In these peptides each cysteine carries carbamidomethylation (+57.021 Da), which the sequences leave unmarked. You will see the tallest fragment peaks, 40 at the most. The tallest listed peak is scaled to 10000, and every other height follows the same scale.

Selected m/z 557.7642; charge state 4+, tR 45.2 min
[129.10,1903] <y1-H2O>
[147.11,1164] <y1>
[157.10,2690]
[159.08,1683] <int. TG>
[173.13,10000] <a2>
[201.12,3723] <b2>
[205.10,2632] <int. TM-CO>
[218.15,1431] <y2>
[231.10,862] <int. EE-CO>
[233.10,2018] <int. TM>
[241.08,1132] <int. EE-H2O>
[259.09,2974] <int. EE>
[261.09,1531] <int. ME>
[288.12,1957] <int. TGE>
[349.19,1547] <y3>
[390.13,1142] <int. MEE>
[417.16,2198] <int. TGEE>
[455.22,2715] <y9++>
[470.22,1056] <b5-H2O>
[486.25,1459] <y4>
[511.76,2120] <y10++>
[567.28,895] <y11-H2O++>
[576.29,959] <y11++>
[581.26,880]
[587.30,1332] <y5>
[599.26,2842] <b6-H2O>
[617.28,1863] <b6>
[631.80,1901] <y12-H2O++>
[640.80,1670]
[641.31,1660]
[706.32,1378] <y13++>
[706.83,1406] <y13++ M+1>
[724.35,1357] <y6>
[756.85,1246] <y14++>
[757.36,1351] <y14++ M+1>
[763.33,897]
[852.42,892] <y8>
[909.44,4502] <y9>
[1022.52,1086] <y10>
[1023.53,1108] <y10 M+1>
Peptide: TVTGEEVTMEELGGAHTHMAK (confidence 99%)
Error: +1.2 ppm
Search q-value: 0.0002
Taxon: Mycobacterium tuberculosis
Observed mass: 2227.028 Da

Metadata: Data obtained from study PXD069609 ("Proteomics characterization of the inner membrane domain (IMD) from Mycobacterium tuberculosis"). Species of origin: Mycobacterium tuberculosis TBR27. Protein cleavage by trypsin. Spectra from Q Exactive.